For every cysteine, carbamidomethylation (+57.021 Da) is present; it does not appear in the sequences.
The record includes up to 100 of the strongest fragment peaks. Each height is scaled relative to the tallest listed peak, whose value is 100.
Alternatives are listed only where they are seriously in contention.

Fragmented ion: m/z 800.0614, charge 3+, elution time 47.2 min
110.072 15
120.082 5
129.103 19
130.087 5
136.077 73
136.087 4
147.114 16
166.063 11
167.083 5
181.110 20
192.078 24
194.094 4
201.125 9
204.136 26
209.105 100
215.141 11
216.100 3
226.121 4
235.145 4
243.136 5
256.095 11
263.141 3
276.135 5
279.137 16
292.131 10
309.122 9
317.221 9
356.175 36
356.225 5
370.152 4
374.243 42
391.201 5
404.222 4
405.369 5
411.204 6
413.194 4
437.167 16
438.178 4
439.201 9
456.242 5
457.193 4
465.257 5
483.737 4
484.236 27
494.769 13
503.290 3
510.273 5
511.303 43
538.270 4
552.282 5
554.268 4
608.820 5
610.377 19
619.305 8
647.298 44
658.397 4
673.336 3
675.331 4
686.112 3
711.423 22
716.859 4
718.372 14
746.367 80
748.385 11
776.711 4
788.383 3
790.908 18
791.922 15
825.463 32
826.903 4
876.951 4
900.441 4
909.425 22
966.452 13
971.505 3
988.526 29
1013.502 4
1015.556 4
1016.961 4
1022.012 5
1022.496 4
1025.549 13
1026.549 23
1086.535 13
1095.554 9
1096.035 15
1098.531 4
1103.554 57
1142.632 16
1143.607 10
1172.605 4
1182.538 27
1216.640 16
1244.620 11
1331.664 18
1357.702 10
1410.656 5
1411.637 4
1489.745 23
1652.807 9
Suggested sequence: AHFGAYVYGTDIDYNTVHGLGK, 99%
Modified residues: none
Molecular formula: C110H156N28O33
Monoisotopic mass: 2397.1390 Da
Cleavages seen: 20 of 21
Taxon: Homo sapiens
Stretches of unproven order: A1-H2
Peak labels:
  110.072 immonium H
  120.082 immonium F
  129.103 y1-H2O
  130.087 y1-NH3
  136.077 immonium Y
  147.114 y1
  181.110 a2
  201.125 int. TV
  204.136 y2
  209.105 b2
  216.100 int. NT
  235.145 int. YV-CO
  263.141 int. YV
  276.135 int. FGA
  292.131 int. GAY
  317.221 y3
  356.175 b3
  374.243 y4
  391.201 int. GAYV
  413.194 b4
  437.167 int. YGTD
  439.201 int. FGAY
  456.242 a5
  483.737 b9(2+)
  484.236 b5
  494.769 y9(2+)
  511.303 y5
  552.282 y10(2+)
  608.820 y11(2+)
  610.377 y6
  619.305 a6
  647.298 b6
  711.423 y7
  716.859 y13(2+)
  718.372 a7
  746.367 b7
  825.463 y8
  826.903 y15(2+)
  909.425 b8
  966.452 b9
  971.505 y9-NH3
  988.526 y9
  1013.502 y19-NH3(2+)
  1022.012 y19(2+)
  1086.535 y10-NH3
  1095.554 y20(2+)
  1103.554 y10
  1182.538 b11
  1216.640 y11
  1331.664 y12
  1410.656 b13
  1489.745 y14
  1652.807 y15

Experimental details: Organism: Homo sapiens. How were the ions fragmented? By HCD.